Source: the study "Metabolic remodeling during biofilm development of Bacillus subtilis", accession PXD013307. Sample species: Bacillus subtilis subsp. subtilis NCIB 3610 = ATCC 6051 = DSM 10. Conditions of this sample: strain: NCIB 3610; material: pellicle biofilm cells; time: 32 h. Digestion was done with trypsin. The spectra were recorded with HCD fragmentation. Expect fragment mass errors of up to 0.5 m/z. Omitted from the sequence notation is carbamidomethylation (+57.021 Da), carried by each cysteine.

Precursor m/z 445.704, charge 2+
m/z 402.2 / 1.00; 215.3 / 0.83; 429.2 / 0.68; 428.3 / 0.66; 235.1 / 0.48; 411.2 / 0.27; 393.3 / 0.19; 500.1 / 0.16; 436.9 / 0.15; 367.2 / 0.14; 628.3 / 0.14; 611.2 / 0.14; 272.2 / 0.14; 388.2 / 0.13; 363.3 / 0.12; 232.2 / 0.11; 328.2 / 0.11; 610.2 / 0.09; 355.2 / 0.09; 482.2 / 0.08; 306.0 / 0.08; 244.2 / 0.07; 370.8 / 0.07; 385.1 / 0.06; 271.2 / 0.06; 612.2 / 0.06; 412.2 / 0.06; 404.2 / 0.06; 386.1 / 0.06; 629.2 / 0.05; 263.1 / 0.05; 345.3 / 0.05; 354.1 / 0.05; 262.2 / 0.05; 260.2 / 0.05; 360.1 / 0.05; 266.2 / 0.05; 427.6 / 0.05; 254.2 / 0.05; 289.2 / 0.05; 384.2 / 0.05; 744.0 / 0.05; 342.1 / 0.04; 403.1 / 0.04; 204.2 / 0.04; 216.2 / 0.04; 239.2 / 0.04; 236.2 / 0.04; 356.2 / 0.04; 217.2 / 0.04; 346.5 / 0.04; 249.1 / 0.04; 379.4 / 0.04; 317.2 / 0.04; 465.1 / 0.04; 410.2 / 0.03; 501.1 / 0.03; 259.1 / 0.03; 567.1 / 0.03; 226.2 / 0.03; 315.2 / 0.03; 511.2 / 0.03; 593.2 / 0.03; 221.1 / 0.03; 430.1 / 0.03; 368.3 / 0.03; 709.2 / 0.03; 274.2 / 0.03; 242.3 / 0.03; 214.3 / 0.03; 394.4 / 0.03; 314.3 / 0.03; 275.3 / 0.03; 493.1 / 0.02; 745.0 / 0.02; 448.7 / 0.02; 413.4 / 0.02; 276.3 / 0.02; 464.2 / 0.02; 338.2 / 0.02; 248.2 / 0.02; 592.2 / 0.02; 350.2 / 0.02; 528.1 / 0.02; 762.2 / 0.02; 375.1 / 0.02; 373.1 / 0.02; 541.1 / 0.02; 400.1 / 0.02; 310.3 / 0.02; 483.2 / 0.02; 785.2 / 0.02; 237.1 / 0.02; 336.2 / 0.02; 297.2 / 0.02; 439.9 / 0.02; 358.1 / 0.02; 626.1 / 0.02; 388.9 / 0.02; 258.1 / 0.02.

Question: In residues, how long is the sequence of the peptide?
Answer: 7 residues long.

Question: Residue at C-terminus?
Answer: K, that is, lysine.

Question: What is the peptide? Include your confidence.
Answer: {"DFQHTDK": "almost certain, 99%"}

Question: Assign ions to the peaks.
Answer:
* 235.1 = a2+
* 500.1 = y4+
* 436.9 = prec-H2O++
* 628.3 = y5+
* 611.2 = b5-H2O+ or y5-NH3+
* 388.2 = y6++
* 363.3 = y3+ or a3+
* 610.2 = y5-H2O+
* 482.2 = y4-H2O+
* 263.1 = b2+
* 262.2 = y2+
* 501.1 = y4+ isotope
* 373.1 = b3-H2O+

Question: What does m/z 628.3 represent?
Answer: For m/z 628.3, the assignment is y5+: the last 5 residues (QHTDK), charge 1+.

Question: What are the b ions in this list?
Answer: b2.